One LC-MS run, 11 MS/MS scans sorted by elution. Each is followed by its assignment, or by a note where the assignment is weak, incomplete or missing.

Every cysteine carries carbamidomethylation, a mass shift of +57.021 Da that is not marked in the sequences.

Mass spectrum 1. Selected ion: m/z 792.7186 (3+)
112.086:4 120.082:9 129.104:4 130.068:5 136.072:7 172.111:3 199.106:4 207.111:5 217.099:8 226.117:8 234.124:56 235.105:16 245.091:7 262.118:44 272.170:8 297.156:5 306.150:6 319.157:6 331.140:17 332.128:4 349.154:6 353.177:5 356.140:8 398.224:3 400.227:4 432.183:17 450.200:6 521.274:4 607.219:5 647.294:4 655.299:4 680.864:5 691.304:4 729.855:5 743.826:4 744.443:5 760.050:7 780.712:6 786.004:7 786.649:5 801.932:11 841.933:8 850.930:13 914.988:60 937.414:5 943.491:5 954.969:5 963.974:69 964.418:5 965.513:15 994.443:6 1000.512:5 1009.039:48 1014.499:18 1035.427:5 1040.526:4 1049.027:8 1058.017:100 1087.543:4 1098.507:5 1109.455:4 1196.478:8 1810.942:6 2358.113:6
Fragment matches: 112.086 = immonium R-17, 120.082 = immonium F, 129.104 = y(1)-18, 199.106 = internal TP, 234.124 = a(2), 245.091 = b(2)-17, 262.118 = b(2), 331.140 = b(3)-18, 332.128 = b(3)-17, 349.154 = b(3), 432.183 = b(4)-18, 450.200 = b(4), 729.855 = y(13)^2, 744.443 = y(6)-98, 760.050 = precursor-98^3, 801.932 = y(15)-98^2, 841.933 = y(15)-18^2, 850.930 = y(15)^2, 914.988 = y(17)-98^2, 954.969 = y(17)-18^2, 963.974 = y(17)^2, 965.513 = y(18)-98^2, 1009.039 = y(19)-98^2, 1014.499 = y(18)^2, 1058.017 = y(19)^2
Assignment: NFSTPEEIASGTSGRPRS(+79.97)FKK
Conf.: 65%
Runners-up: NFSTPEEIASGTS(+79.97)GRPRSFKK (confidence 10%); NFSTPEEIAS(+79.97)GTSGRPRSFKK (confidence 5%); NFSTPEEIASGT(+79.97)SGRPRSFKK (confidence 5%)
Observed mass: 2375.134 Da

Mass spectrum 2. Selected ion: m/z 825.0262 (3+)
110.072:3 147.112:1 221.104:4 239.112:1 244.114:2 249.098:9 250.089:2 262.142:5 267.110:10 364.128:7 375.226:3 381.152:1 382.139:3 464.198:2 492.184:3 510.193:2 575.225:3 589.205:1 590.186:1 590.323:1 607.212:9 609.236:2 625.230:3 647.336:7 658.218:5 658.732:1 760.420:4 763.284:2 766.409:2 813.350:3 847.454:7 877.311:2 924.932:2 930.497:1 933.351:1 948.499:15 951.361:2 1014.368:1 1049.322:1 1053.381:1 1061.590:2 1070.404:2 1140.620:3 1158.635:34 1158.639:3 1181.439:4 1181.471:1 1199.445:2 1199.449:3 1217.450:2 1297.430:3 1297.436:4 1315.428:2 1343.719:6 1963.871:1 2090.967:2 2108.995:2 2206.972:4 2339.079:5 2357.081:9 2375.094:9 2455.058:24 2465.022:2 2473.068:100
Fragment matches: 110.072 = immonium H, 147.112 = y(1), 239.112 = a(2), 249.098 = b(2)-18, 262.142 = y(2), 267.110 = b(2), 364.128 = b(3)-18, 375.226 = y(3), 381.152 = internal HDQ, 382.139 = b(3), 492.184 = b(4)-18, 510.193 = b(4), 590.323 = y(5), 607.212 = b(5)-18, 609.236 = b(11)-98^2, 625.230 = b(5), 647.336 = y(6), 658.218 = b(11)^2, 760.420 = y(7), 763.284 = b(13)^2, 847.454 = y(8), 924.932 = y(17)^2, 930.497 = y(9)-18, 948.499 = y(9), 1061.590 = y(10), 1140.620 = y(11)-18, 1158.635 = y(11), 1217.450 = b(11)-98, 1297.430 = b(11)-18, 1315.428 = b(11), 1343.719 = y(13), 1963.871 = y(18), 2108.995 = y(20)-98, 2206.972 = y(20), 2473.068 = precursor
Assignment: EHDQDS(+79.97)SNHGQPLTSLGNTIDK
Conf.: 60%
Runners-up: EHDQDSS(+79.97)NHGQPLTSLGNTIDK (confidence 40%)
Observed mass: 2472.057 Da

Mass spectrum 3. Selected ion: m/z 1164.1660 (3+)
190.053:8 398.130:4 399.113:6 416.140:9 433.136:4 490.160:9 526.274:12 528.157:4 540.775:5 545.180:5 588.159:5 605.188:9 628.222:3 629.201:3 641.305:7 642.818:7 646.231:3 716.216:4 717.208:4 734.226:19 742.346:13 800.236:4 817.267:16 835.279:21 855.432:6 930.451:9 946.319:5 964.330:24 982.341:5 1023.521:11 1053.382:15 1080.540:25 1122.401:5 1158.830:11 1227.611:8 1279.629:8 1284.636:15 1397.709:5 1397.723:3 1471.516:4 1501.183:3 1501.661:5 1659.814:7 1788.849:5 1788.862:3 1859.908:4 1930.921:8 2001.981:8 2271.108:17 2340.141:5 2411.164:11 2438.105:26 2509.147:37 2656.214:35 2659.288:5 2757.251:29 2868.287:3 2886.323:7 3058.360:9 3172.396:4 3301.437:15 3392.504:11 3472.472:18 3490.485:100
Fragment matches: no ion series assigned
Assignment: unknown
Observed mass: 3489.476 Da

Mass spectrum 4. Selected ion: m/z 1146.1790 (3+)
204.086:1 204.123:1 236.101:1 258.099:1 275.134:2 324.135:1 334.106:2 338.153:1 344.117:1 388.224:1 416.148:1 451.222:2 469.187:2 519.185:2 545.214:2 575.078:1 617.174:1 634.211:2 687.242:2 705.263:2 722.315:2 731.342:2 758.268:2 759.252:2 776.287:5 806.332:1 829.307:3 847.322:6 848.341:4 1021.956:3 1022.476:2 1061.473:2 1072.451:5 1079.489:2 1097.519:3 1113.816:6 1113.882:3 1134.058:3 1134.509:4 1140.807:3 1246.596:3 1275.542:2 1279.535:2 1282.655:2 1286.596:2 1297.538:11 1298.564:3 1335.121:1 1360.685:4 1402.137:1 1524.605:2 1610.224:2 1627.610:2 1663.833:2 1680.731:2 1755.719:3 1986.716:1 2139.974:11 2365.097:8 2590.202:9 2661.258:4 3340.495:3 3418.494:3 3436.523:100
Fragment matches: 334.106 = b(3), 519.185 = b(5), 634.211 = b(6), 687.242 = b(7)-18, 705.263 = b(7), 758.268 = b(8)-18, 759.252 = b(8)-17, 776.287 = b(8), 829.307 = b(9)-18, 847.322 = b(9), 1021.956 = y(18)^2, 1061.473 = y(19)-18^2, 1072.451 = b(11), 1097.519 = y(20)-17^2, 1134.058 = y(22)-98^2, 1134.509 = y(21)^2, 1246.596 = y(11)-17, 1279.535 = b(14)-18, 1286.596 = y(24)-18^2, 1297.538 = b(14), 1360.685 = y(12), 1402.137 = y(27)^2, 2139.974 = y(19), 2365.097 = y(22), 2590.202 = y(24), 2661.258 = y(25), 3436.523 = precursor
Assignment: AM(+15.99)DGQDAAAPQPGAPPPHPSS(+79.97)PLTQQAM(+15.99)ELEGK
Conf.: 70%
Runners-up: AM(+15.99)DGQDAAAPQPGAPPPHPS(+79.97)SPLTQQAM(+15.99)ELEGK (confidence 20%)
Observed mass: 3435.515 Da

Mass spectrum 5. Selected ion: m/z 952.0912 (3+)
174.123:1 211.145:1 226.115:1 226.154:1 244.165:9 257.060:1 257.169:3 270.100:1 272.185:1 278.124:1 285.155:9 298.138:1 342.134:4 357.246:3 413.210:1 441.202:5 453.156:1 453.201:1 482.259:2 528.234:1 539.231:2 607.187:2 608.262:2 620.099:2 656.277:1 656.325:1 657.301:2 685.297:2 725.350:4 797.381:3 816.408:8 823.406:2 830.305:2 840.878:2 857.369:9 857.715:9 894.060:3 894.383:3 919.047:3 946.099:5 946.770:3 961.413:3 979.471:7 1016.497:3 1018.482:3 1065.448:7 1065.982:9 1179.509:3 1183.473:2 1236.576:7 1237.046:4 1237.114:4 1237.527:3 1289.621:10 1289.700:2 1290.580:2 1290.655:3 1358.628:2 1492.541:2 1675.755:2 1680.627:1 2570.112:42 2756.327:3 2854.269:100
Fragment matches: 226.154 = y(2)-18, 244.165 = y(2), 285.155 = b(3), 357.246 = y(3), 608.262 = b(6)-18, 725.350 = b(7), 816.408 = y(7), 840.878 = y(14)^2, 857.369 = y(23)^3, 946.099 = precursor-18^3, 979.471 = y(8), 1065.448 = y(19)^2, 1179.509 = y(21)^2, 1183.473 = b(22)-17^2, 1236.576 = y(23)-98^2, 1237.046 = y(22)^2, 1289.621 = y(11), 2570.112 = y(23), 2854.269 = precursor
Assignment: VGQPDEVSFSGASHS(+79.97)PNVYSQEDLPK
Conf.: 60%
Runners-up: VGQPDEVSFSGAS(+79.97)HSPNVYSQEDLPK (confidence 15%); VGQPDEVS(+79.97)FSGASHSPNVYSQEDLPK (confidence 5%); VGQPDEVSFS(+79.97)GASHSPNVYSQEDLPK (confidence 5%)
Observed mass: 2853.252 Da

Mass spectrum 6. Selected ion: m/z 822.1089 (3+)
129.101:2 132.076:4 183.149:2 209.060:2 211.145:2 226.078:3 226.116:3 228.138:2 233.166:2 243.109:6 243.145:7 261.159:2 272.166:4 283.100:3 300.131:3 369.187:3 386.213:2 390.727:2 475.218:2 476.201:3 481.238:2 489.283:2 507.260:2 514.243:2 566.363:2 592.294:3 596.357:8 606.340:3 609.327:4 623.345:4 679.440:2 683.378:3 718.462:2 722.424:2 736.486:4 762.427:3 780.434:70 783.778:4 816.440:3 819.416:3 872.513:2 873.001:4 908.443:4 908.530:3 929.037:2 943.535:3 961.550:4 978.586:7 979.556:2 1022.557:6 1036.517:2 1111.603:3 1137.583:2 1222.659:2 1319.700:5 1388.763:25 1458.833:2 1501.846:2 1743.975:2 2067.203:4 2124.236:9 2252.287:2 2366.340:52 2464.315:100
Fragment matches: 183.149 = internal PL-28, 211.145 = internal PL, 226.078 = b(2)-17, 243.109 = b(2), 243.145 = internal NK, 283.100 = b(3)-17, 300.131 = b(3), 369.187 = y(3)-17, 386.213 = y(3), 390.727 = y(7)^2, 566.363 = internal PLINK, 596.357 = y(5), 623.345 = b(6), 683.378 = y(6), 762.427 = y(7)-18, 780.434 = y(7), 816.440 = precursor-17^3, 872.513 = y(16)-98^2, 908.530 = y(8), 929.037 = y(17)-98^2, 961.550 = b(9)-17, 978.586 = b(9), 1022.557 = y(9), 1111.603 = y(20)^2, 1388.763 = y(13)-98, 1458.833 = b(14)-98, 1501.846 = y(14)-98, 1743.975 = y(16)-98, 2067.203 = y(19)-98, 2124.236 = y(20)-98, 2252.287 = y(21)-98, 2464.315 = precursor
Assignment: NQGPLINKIPS(+79.97)SINKPSPINPR
Conf.: 50%
Runners-up: NQGPLINKIPSS(+79.97)INKPSPINPR (confidence 45%)
Observed mass: 2463.305 Da

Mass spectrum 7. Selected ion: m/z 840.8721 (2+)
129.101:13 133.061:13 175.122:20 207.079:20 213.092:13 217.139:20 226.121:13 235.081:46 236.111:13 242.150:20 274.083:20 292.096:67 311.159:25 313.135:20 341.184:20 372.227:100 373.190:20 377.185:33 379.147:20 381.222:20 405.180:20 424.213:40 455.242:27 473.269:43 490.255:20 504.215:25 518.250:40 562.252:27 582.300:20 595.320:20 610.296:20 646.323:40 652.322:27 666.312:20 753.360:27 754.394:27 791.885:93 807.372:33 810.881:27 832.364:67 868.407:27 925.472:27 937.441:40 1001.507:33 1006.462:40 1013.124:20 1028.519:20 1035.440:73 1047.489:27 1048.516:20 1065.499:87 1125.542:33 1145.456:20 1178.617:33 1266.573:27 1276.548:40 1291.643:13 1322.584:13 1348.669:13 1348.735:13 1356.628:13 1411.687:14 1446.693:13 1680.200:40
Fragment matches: 129.101 = y(1)-18, 207.079 = a(2), 274.083 = b(3)-18, 292.096 = b(3), 341.184 = b(4)-64, 372.227 = y(3), 377.185 = a(4), 405.180 = b(4), 473.269 = y(4), 646.323 = b(6), 791.885 = precursor-98^2, 832.364 = precursor-17^2, 937.441 = y(8)-98, 1035.440 = y(8), 1065.499 = y(9)-98, 1145.456 = y(9)-18, 1276.548 = y(10), 1348.669 = y(12)-98, 1446.693 = y(12)
Assignment: M(+15.99)SGLLQSFT(+79.97)M(+15.99)TPQK
Conf.: 50%
Runners-up: M(+15.99)SGLLQS(+79.97)FTM(+15.99)TPQK (confidence 45%); M(+15.99)SGLLQSFTM(+15.99)T(+79.97)PQK (confidence 5%)
Observed mass: 1679.730 Da

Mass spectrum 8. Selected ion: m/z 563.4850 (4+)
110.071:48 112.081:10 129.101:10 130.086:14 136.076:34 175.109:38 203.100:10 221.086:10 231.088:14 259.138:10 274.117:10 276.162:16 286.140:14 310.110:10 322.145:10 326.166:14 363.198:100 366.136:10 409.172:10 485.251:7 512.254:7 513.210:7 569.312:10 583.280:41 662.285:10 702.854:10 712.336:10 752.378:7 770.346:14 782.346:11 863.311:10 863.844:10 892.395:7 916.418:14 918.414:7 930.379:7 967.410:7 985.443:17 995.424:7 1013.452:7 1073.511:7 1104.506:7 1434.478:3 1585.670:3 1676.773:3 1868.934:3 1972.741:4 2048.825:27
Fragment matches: 110.071 = immonium H, 136.076 = immonium Y, 175.109 = a(2), 203.100 = b(2), 259.138 = y(2)-17, 276.162 = y(2), 286.140 = b(3)-18, 363.198 = y(3), 409.172 = internal GYST, 512.254 = b(5), 583.280 = y(5), 712.336 = y(6), 916.418 = y(8), 985.443 = y(9)-98, 1013.452 = b(10)-18, 1104.506 = b(11)-64, 2048.825 = y(18)
Assignment: TTTAHGDVM(+15.99)THS(+79.97)FGEGYSTR
Conf.: 80%
Runners-up: TTTAHGDVM(+15.99)T(+79.97)HSFGEGYSTR (confidence 5%)
Observed mass: 2249.911 Da

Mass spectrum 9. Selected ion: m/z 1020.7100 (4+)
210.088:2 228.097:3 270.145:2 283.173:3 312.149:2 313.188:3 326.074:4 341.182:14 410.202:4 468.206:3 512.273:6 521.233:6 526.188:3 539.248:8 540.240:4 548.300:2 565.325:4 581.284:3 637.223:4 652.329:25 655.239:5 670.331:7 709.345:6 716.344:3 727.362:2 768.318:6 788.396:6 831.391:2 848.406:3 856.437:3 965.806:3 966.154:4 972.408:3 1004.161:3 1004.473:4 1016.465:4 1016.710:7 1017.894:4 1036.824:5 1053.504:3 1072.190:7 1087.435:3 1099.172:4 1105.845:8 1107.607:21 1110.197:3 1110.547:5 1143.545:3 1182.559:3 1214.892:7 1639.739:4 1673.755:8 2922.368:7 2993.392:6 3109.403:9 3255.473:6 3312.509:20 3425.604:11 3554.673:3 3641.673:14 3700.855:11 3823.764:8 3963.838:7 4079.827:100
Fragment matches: 228.097 = b(3)-98, 283.173 = y(4)^2, 326.074 = b(3), 341.182 = b(4)-98, 526.188 = b(5), 548.300 = y(4)-17, 565.325 = y(4), 637.223 = b(6)-18, 655.239 = b(6), 670.331 = b(7)-98, 727.362 = b(8)-98, 768.318 = b(7), 788.396 = y(15)-98^2, 972.408 = b(9), 1016.465 = precursor-17^4, 1016.710 = precursor-17^4 isotope, 1036.824 = y(30)^3, 1087.435 = b(10), 1107.607 = y(10), 1673.755 = y(15), 2922.368 = y(28), 2993.392 = y(29), 3255.473 = y(31), 3312.509 = y(32), 3425.604 = y(33), 3554.673 = y(34), 3641.673 = y(35), 3823.764 = y(37)-18, 4079.827 = precursor
Assignment: AS(+79.97)SLSELGFDAGGASSGFFRPVADGCPAT(+79.97)PTSSAVPHRR
Conf.: 45%
Runners-up: ASS(+79.97)LSELGFDAGGASSGFFRPVADGCPAT(+79.97)PTSSAVPHRR (confidence 40%)
Observed mass: 4078.811 Da

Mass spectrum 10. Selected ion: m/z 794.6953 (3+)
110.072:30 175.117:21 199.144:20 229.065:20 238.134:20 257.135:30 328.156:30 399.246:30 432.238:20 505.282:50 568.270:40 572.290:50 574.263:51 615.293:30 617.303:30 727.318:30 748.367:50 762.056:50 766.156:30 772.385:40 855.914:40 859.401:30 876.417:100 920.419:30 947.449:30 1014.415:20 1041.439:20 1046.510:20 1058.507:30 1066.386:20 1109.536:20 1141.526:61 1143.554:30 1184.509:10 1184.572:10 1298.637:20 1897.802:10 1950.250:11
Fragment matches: 175.117 = y(1), 328.156 = b(3), 505.282 = y(5), 572.290 = y(12)^2, 574.263 = b(5), 748.367 = y(7), 855.914 = y(19)-98^2, 859.401 = y(9)-17, 876.417 = y(9), 1046.510 = y(11), 1058.507 = b(11), 1141.526 = b(12)-98, 1143.554 = y(12)
Assignment: AQQVM(+15.99)PSAGTAT(+79.97)PGIGAQDGATTR
Conf.: 40%
Runners-up: AQQVM(+15.99)PS(+79.97)AGTATPGIGAQDGATTR (confidence 30%); AQQVM(+15.99)PSAGT(+79.97)ATPGIGAQDGATTR (confidence 20%)
Observed mass: 2381.064 Da

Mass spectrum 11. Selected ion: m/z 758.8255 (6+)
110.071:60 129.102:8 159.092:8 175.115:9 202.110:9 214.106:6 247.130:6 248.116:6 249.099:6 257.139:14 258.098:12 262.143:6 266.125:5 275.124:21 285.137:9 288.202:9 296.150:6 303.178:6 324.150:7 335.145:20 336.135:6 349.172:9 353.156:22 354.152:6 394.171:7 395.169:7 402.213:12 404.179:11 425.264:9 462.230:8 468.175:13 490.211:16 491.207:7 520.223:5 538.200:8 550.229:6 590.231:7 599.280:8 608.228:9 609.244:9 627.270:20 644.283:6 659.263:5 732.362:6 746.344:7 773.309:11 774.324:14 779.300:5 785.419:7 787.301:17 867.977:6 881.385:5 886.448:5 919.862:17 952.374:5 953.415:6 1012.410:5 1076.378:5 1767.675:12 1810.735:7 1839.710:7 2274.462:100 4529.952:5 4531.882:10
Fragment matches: no ion series assigned
Assignment: unassigned
Observed mass: 4546.909 Da

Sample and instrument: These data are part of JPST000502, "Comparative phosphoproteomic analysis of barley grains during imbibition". The study asks how after-ripening, which reduces grain dormancy, changes phosphosignaling in barley embryos during water imbibition. Freshly harvested and after-ripened half-grains were imbibed for 0, 1, 3 and 10 h, and the phosphoproteomes of the dissected embryos were compared. The sample: organism: Hordeum vulgare; strain: Golden Promise; material: embryo; extract: phosphopeptide enrichment (HAMMOC, titania). Enzyme used for proteolysis: trypsin. Spectrometer: TripleTOF 5600.